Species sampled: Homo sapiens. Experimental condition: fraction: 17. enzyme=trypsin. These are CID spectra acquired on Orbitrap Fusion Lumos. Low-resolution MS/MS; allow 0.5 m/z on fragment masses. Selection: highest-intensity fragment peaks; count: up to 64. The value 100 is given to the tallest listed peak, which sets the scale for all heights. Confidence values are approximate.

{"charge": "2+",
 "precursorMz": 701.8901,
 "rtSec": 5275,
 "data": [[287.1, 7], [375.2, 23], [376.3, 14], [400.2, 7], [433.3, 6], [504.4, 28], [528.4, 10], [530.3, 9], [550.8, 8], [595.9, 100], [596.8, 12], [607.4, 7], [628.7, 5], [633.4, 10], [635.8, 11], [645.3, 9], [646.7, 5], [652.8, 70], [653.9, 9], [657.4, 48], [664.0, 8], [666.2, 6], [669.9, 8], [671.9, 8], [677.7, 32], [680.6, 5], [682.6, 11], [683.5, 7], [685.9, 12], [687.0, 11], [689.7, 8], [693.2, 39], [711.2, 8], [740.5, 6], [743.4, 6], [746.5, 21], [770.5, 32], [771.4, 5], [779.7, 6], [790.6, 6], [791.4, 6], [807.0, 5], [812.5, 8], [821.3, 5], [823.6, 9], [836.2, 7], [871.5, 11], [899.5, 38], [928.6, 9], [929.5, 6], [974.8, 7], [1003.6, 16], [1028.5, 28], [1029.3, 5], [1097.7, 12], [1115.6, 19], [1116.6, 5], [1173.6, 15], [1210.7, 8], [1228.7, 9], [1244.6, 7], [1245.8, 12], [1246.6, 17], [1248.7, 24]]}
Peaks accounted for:
  375.2 y3 +SLR
  504.4 y4 +E
  633.4 y5 +E
  746.5 y6 +I
  1003.6 y8 +QE
  287.1 b1 +(tmt)-G
  400.2 b2 +L
  528.4 b3 +Q
  657.4 b4 +E
  770.5 b5 +I
  899.5 b6 +E
  1028.5 b7 +E
  1115.6 b8 +S
  1228.7 b9 +L
  1097.7 b8-18
  1210.7 b9-18
  871.5 a6
  693.2 precursor-18^2
  771.4 b5 iso1
  1029.3 b7 iso1
Best match: (tmt)-GLQEIEESLR [0.99]
Modified residues: a TMT 6/10/11-plex tag on the N-terminus
Chemical formula: C57[13C]4H104N15[15N]O21
Backbone bonds with an ion: 9 of 9
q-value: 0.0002
Protein match: MIT domain-containing protein 1 (MITD1, Q8WV92)
Location: 169-178
Residues whose order the peaks leave open: none